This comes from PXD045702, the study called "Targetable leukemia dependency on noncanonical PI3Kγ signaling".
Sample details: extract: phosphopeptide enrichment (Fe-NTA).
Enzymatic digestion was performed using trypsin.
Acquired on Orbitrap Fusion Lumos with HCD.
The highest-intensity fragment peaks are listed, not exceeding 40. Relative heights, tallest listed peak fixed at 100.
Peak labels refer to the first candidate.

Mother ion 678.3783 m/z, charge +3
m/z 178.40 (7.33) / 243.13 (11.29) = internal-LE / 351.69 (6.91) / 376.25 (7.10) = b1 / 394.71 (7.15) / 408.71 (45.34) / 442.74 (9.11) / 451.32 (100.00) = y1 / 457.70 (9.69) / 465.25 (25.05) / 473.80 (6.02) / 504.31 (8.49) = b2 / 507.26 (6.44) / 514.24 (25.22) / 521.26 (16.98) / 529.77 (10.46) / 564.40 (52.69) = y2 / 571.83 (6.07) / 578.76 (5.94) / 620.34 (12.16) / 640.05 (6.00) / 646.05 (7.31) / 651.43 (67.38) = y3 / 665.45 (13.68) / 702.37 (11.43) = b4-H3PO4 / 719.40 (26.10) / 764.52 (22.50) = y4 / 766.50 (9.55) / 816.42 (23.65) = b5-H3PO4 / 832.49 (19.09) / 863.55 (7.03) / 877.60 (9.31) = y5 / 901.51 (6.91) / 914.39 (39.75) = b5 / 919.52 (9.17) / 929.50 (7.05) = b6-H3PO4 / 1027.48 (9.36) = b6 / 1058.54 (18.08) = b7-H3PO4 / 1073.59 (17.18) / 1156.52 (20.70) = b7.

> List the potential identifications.
(+304.21)-AQS(+79.97)ENLELLSLK(+304.21)
Confidence in the match: 0.99

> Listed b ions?
b1, b2, b5, b6 and b7.

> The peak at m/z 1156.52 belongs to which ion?
mz=1156.52; ion=b7; description=the first 7 residues (AQSENLE), charge 1+